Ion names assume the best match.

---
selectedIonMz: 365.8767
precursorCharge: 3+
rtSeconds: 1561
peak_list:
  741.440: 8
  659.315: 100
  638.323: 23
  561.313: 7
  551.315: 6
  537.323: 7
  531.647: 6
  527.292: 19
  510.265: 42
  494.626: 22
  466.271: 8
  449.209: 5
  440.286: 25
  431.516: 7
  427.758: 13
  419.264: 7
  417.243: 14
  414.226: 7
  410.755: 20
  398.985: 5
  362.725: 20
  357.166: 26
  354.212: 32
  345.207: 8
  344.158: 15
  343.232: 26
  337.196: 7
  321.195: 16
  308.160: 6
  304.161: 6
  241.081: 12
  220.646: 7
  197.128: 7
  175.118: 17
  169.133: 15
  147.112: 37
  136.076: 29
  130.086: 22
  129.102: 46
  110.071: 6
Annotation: 147.112 y1 +K, 343.232 y3 +PV, 440.286 y4 +P, 220.646 y4++, 362.725 y6++ +RQ, 419.264 y7++ +L, 129.102 y1-H2O, 130.086 y1-NH3, 551.315 y5-NH3, 354.212 y6-NH3++, 410.755 y7-NH3++, 241.081 b2-H2O, 510.265 b4-H2O, 638.323 b5-H2O, 527.292 internal ELRQ
Best hit: EELRQPPVK
ID confidence: 0.99
Modifications: none
Theoretical neutral mass: 1094.6084 Da
Precursor error: -0.1 ppm
Intensity explained: 49%
Bonds covered: 5 of 8
From protein: DDB1- and CUL4-associated factor 6 (DCAF6, Q58WW2)

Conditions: The specimen is from Homo sapiens. Proteolysis was carried out with trypsin. How were the ions fragmented? By HCD.